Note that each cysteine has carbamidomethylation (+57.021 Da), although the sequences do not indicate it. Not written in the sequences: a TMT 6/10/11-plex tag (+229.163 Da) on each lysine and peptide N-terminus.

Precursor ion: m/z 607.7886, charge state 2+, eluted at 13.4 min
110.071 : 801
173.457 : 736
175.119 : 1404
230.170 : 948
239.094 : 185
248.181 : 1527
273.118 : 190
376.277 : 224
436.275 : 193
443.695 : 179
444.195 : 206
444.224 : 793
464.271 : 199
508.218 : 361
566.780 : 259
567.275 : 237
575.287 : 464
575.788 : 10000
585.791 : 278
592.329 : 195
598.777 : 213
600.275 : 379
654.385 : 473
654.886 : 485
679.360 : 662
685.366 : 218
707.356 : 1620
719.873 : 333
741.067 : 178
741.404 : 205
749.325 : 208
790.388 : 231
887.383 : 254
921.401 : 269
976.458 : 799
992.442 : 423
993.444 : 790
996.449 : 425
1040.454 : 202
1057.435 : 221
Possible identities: {"SFQDM[Oxidation]ADR": "99%"}
Formula: C47[13C]4H80N13[15N]O18S
Mass error: +2.2 ppm
Share of listed intensity explained: 62%
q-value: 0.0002
Protein match: Exocyst complex component 4 (EXOC4, Q96A65)
Position in protein: 766-773
Species: Homo sapiens
Precursor neutral mass: 1213.563 Da
Fragment ions: 175.119 = y1+; 230.170 = cleaved tag; 273.118 = y2-NH3+; 436.275 = a2+; 464.271 = b2+; 508.218 = y4+; 575.788 = precursor-CH4SO++; 592.329 = b3+; 598.777 = precursor-H2O++; 679.360 = a4+; 707.356 = b4+; 790.388 = b5-CH4SO+; 976.458 = b7-CH4SO+; 1040.454 = b7+

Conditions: Organism: Homo sapiens. The sample: material: sperm from semen; clinical group: normal. The digestion used trypsin. Spectra were acquired by HCD fragmentation; the instrument was Orbitrap Fusion.